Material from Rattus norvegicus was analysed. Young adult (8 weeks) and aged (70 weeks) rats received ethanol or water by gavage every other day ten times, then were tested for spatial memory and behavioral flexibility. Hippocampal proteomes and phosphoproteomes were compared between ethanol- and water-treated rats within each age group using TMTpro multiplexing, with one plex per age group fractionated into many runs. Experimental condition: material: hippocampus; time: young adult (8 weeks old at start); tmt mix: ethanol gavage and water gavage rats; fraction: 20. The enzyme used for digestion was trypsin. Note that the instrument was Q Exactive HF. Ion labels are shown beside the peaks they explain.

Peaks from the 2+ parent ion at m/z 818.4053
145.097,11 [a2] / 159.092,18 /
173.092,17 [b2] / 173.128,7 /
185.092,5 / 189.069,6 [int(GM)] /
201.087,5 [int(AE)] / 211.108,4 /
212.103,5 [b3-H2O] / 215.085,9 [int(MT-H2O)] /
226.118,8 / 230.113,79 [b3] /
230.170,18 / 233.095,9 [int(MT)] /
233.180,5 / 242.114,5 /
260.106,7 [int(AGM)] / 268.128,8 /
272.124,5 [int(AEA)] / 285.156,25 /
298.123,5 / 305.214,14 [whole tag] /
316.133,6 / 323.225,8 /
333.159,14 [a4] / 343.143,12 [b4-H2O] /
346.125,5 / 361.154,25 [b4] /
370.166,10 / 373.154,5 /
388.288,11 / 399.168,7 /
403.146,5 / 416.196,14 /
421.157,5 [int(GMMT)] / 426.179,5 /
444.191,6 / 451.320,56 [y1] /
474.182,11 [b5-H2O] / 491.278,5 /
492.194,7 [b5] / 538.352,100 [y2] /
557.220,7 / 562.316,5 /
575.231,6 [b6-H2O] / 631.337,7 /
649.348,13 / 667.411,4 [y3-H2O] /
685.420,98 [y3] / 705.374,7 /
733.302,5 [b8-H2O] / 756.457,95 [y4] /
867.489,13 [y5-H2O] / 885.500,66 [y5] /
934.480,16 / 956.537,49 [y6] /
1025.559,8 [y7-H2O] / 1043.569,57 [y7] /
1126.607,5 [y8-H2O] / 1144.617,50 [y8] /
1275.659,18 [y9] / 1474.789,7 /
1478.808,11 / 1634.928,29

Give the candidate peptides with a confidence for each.
TAGMMTSAEAFSK[TMTpro]
How sure: high

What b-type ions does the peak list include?
b2, b3, b4 and b5.